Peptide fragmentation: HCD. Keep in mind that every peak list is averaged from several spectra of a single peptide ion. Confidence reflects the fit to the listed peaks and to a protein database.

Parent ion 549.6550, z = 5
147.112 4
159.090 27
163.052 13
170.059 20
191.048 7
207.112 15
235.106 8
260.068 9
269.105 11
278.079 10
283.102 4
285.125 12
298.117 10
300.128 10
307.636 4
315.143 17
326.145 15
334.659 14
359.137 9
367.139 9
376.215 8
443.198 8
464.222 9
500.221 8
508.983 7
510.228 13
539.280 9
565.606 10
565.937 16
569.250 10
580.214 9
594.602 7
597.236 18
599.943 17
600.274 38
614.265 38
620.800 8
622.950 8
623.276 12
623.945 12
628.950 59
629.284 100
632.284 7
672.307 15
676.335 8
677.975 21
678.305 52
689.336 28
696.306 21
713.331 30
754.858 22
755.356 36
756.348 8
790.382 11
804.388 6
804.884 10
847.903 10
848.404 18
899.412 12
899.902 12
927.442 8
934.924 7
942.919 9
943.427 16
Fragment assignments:
* 147.112 = y1
* 159.090 = imm(W)
* 163.052 = SC-CO internal
* 191.048 = SC internal
* 207.112 = FS-CO internal
* 235.106 = FS internal
* 260.068 = SCS-H2O internal
* 269.105 = MH internal
* 278.079 = SCS internal
* 298.117 = b2-NH3
* 300.128 = QGN internal
* 315.143 = b2
* 376.215 = y3
* 443.198 = b3
* 464.222 = y7^2+
* 500.221 = b4
* 539.280 = y4
* 565.606 = y14^3+
* 565.937 = y14^3+ isotope
* 597.236 = b5-NH3
* 599.943 = y15^3+
* 614.265 = b5
* 620.800 = y10^2+
* 628.950 = y16^3+
* 629.284 = y16^3+ isotope
* 676.335 = y5
* 677.975 = y17^3+
* 689.336 = y11^2+
* 696.306 = b6-NH3
* 713.331 = b6
* 754.858 = y12^2+
* 755.356 = y12^2+ isotope
* 790.382 = y6
* 804.388 = y13^2+
* 804.884 = y13^2+ isotope
* 847.903 = y14^2+
* 848.404 = y14^2+ isotope
* 899.412 = y15^2+
* 899.902 = y15^2+ isotope
* 927.442 = y7
* 942.919 = y16^2+
* 943.427 = y16^2+ isotope
Putative IDs:
#1 WQQGNVFSCSVMHEALHNHYTQK: high, 99%
PTMs: none
Formula: C120H174N36O35S2
Calculated mass: 2743.2384 Da
Bond coverage: 18 of 22
Residues whose order the peaks leave open: W1-Q2, E14-L16, T21-Q22